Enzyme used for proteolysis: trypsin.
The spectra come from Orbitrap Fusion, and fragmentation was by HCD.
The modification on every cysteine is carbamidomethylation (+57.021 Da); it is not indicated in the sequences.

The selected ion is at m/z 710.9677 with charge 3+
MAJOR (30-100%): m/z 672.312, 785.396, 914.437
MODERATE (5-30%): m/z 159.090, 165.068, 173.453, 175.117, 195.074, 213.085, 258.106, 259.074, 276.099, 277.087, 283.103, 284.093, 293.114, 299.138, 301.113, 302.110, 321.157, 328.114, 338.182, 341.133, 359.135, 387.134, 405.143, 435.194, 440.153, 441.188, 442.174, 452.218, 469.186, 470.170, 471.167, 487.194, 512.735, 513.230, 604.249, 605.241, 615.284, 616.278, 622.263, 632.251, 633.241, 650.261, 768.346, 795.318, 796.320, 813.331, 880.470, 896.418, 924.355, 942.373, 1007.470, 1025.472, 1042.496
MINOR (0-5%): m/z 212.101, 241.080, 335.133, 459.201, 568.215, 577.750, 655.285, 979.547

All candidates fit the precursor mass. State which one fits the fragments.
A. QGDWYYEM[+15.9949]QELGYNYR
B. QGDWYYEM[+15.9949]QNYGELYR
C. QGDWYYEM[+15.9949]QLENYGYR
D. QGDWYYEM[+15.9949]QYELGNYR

Option A, QGDWYYEM[+15.9949]QELGYNYR. The number of matched b and y ions is 13 for A, 9 for B, 10 for C and 10 for D.

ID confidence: 0.99
Fragment ions: 672.312: y5; 785.396: y6; 914.437: y7; 1042.496: y8; 470.170: b4-NH3; 615.284: y4; 633.241: b5-NH3; 159.090: imm W; 1025.472: y8-NH3; 276.099: int M[+15.9949]Q; 259.074: int EM[+15.9949]-H2O; 650.261: b5; 175.117: y1; 452.218: y3; 301.113: b3; 632.251: b5-H2O; 924.355: b7-H2O; 405.143: int EM[+15.9949]Q; 283.103: b3-H2O; 896.418: y7-H2O; 813.331: b6; 284.093: b3-NH3; 796.320: b6-H2O iso1; 795.318: b6-H2O; 387.134: int EM[+15.9949]Q-H2O; 359.135: int GDW; 277.087: int EM[+15.9949]; 321.157: y2-NH3; 435.194: y3-NH3; 942.373: b7; 469.186: b4-H2O; 293.114: int YE; 513.230: y8-NH3++; 487.194: b4; 338.182: y2; 622.263: a5; 655.285: y5-NH3; 459.201: a4; 335.133: int GYN